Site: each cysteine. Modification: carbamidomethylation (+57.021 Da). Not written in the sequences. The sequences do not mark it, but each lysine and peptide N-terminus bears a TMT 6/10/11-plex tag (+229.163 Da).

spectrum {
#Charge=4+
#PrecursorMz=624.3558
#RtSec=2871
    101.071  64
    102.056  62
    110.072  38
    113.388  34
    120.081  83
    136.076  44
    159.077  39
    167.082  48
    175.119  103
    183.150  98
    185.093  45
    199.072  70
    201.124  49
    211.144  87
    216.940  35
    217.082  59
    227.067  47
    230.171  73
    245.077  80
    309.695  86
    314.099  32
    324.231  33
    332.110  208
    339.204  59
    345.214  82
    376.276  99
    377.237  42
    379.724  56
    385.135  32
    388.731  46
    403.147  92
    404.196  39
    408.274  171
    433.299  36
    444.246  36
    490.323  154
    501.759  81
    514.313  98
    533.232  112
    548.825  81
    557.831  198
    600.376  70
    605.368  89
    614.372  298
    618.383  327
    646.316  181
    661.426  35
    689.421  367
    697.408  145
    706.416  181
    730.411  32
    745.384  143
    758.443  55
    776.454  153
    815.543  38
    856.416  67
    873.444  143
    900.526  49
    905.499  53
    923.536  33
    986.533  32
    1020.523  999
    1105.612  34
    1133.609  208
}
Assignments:
  175.119 y1+ +R
  533.232 y4+ +END
  646.316 y5+ +I
  745.384 y6+ +V
  873.444 y7+ +Q
  986.533 y8+ +I
  815.543 b3+ +KLD
  408.274 b3++
  514.313 b5++ +PD
  557.831 b6++ +S
  614.372 b7++ +I
  706.416 b9++ +PS
  856.416 y7-NH3+
  548.825 b6-H2O++
  605.368 b7-H2O++
  697.408 b9-H2O++
  339.204 internal-PIQ
  101.071 immonium Q
  102.056 immonium E
  230.171 intact tag
Potential peptides:
- KLDPDSIPSPIQVIENDR (confidence 99%)
Modifications: only the fixed ones | Error: +3.9 ppm | Explained intensity: 35% | Cleavages seen: 11 of 17 | Precursor neutral mass: 2493.394 Da | Order not fixed by the main ion series: K1-D3, P4-D5, P8-S9, E15-D17

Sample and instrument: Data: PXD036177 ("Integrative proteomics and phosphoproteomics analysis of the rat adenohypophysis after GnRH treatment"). Taxon: Rattus norvegicus. The sample: material: adenohypophysis; multiplexed conditions: negative control and GnRH (gonadorelin) treated. Digestion: trypsin. Spectra were recorded on Q Exactive HF using HCD fragmentation.